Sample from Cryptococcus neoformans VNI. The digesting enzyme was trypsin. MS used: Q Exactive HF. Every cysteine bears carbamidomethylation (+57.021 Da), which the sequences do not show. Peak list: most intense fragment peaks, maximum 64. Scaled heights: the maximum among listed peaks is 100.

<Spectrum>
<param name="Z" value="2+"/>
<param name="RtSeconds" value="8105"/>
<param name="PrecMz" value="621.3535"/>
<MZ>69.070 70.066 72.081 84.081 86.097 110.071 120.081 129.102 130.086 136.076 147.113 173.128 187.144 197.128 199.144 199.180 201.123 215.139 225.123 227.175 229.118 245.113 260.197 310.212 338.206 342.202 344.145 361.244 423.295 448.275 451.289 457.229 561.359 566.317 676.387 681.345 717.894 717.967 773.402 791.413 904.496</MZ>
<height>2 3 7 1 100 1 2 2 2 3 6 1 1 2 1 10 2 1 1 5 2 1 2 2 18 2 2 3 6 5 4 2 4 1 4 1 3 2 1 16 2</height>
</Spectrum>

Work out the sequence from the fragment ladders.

From precursor m/z 621.3535 and charge 2+, the neutral mass comes to 1240.692 Da.

Take water plus a proton (19.018) as the start and read the y series from the C-terminus:
y1 147.113: +128.095 = K
y2 260.197: +113.084 = L/I
y3 361.244: +101.047 = T
y4 448.275: +87.031 = S
y5 561.359: +113.084 = L/I
y6 676.387: +115.028 = D
y7 791.413: +115.026 = D
y8 904.496: +113.083 = L/I
Last y ion to MH+: 337.20 = an unassigned stretch

Series: b; read from: N-terminus; start: a proton (1.007):
b 225.123: +224.116 = an unassigned stretch
b 338.206: +113.083 = L/I
b 451.289: +113.083 = L/I
b 566.317: +115.028 = D
b 681.345: +115.028 = D

That gives <gap 224.116>LLDDLSTLK; these steps do not settle the rest. Each L may be isoleucine.

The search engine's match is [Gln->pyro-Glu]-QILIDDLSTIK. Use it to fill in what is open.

224.116: [Gln->pyro-Glu]-QI, 224.116 by calculation
Its calculated mass is 1240.691 Da, and the precursor gives 1240.692.

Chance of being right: 99%
Explained peaks:
y1 +K	147.113
y2 +I	260.197
y3 +T	361.244
y4 +S	448.275
y5 +L	561.359
y6 +D	676.387
y7 +D	791.413
y8 +I	904.496
b2 +[Gln->pyro-Glu]-QI	225.123
b3 +L	338.206
b4 +I	451.289
b5 +D	566.317
b6 +D	681.345
y1-H2O	129.102
y1-NH3	130.086
y7-H2O	773.402
a2	197.128
a3	310.212
a4	423.295
internal-LS-CO	173.128
internal-TI-CO	187.144
internal-IL-CO	199.180
internal-LS	201.123
internal-TI	215.139
internal-IL	227.175
internal-ID	229.118
internal-LID	342.202
internal-IDD	344.145
internal-LIDD	457.229
imm. K-NH3	84.081
imm. L/I	86.097